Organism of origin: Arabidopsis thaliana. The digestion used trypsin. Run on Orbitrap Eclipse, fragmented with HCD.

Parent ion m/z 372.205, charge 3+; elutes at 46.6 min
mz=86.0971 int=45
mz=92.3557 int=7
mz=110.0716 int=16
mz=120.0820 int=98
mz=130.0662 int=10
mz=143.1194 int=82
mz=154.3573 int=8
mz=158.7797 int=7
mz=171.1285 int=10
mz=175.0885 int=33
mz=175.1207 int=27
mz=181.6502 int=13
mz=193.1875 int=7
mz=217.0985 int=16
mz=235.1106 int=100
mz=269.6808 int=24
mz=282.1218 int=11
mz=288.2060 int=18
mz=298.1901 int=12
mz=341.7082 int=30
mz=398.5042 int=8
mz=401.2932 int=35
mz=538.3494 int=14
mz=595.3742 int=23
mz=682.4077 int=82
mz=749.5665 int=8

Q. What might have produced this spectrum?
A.
  DFGLSGHILR (high, 99%)

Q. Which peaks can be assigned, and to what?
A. y1 (175.1207), y2 (288.2060), y3 (401.2932), y4 (538.3494), y4^2+ (269.6808), y5 (595.3742), y5^2+ (298.1901), y6 (682.4077), y6^2+ (341.7082), a2 (235.1106), int. SGH (282.1218), immonium L/I (86.0971), immonium H (110.0716), immonium F (120.0820)

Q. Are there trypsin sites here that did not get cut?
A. It has none.

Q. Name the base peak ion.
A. The ion observed at m/z 235.1106 is a2. It represents the first 2 residues (DF), charge 1+, minus CO.

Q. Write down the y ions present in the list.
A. y1, y2, y3, y4, y5 and y6.

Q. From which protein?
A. Small ribosomal subunit protein uS14c (rps14, P56804), residues 75 to 84.